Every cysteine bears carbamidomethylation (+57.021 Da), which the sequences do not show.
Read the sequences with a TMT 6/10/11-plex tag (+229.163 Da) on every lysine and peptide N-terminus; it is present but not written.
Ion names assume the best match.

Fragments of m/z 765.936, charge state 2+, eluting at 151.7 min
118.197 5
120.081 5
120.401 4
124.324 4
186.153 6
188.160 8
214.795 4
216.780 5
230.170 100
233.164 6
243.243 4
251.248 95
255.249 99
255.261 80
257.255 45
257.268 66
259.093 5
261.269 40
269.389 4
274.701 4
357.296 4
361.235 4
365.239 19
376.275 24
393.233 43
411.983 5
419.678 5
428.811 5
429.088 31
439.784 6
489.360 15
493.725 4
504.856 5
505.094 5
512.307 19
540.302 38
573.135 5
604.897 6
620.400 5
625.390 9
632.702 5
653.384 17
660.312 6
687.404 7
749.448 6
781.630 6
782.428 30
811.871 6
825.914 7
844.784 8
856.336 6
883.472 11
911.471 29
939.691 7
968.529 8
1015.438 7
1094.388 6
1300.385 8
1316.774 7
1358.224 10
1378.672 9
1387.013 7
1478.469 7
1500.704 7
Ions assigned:
| m/z | ion |
|---|---|
| 120.081 | Imm-F |
| 230.170 | cleaved tag |
| 365.239 | a1 |
| 376.275 | y1 |
| 393.233 | b1 |
| 489.360 | y2 |
| 512.307 | a2 |
| 540.302 | b2 |
| 620.400 | y3 |
| 625.390 | a3 |
| 653.384 | b3 |
| 749.448 | y4 |
| 782.428 | b4 |
| 883.472 | a5 |
| 911.471 | b5 |
Potential peptides:
- YFIEEMIK (prob. 99%)
PTMs: only the fixed ones; Elemental formula: C67[13C]8H117N11[15N]2O18S; Explained intensity: 34%; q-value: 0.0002; Organism: Cyprinodon variegatus; Precursor neutral mass: 1529.857 Da

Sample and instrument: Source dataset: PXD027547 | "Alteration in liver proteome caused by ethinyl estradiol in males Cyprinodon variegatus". The sample analysed here came from Cyprinodon variegatus. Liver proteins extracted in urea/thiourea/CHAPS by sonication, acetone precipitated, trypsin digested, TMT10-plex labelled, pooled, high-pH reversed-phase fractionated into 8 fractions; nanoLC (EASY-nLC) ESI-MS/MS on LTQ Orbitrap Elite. Conditions of this sample: run type: fraction series; material: liver; sex: male; TMT mix: 5 ethinyl estradiol 100 ng/L pools and 5 solvent control (DMSO) pools; time: 7 days exposure. Proteins were digested with trypsin. Source instrument: LTQ Orbitrap Elite.